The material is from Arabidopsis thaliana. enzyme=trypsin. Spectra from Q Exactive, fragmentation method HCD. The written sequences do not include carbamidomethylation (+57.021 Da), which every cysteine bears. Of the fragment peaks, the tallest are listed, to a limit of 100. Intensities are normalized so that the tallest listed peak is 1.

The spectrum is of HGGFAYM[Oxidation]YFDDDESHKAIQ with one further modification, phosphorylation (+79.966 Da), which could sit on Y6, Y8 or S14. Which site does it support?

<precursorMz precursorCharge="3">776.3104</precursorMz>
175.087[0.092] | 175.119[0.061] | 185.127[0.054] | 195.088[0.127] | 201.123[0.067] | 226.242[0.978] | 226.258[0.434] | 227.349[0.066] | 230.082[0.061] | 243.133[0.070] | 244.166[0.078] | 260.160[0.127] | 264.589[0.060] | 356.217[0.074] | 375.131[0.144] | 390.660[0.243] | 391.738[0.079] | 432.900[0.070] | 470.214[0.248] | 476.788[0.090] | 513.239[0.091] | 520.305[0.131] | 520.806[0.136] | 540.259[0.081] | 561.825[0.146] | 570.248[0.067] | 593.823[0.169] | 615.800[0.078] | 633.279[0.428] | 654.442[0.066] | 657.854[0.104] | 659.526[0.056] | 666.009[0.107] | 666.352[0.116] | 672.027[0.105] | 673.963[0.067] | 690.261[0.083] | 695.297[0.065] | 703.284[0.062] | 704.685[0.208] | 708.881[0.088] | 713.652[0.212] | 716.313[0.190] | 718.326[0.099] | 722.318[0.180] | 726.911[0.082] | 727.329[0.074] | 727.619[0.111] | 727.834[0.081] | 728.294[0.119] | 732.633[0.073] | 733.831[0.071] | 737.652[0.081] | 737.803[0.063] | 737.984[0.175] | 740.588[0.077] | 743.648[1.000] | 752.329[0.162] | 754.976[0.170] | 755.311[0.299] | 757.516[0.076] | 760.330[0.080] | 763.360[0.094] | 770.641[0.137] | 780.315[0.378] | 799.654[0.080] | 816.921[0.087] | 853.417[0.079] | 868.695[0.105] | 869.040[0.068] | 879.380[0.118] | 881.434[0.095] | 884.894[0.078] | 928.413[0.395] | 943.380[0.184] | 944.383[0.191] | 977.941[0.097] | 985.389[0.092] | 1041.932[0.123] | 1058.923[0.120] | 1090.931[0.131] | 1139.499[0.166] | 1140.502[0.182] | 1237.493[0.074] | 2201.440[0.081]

The ion evidence from y_6 at 763.360 and b_8 at 943.380 matches a modified S14 and not a modification on Y8. Judged by b_7^2 at 390.660, b_6 at 633.279 and b_7 at 780.315, the fit is to S14 and not to Y6. Site assignment: S14 (HGGFAYM[Oxidation]YFDDDES[Phospho]HKAIQ).

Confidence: 99%
Ion assignments:
195.09 → b_2
243.13 → y_2-NH3
260.16 → y_2
390.66 → b_7^2
470.21 → b_5
570.25 → y_10-H3PO4^2
633.28 → b_6
716.31 → b_7-CH4SO
743.65 → p-H3PO4^3
754.98 → p-CH4SO^3
755.31 → p-CH4SO^3 iso1
763.36 → y_6
770.64 → p-NH3^3
780.32 → b_7
879.38 → b_8-CH4SO
943.38 → b_8
944.38 → b_8 iso1
985.39 → b_17-H3PO4^2
1041.93 → b_18-H3PO4^2
1090.93 → b_18^2
1139.50 → y_10-H3PO4
1140.50 → y_10-H3PO4 iso1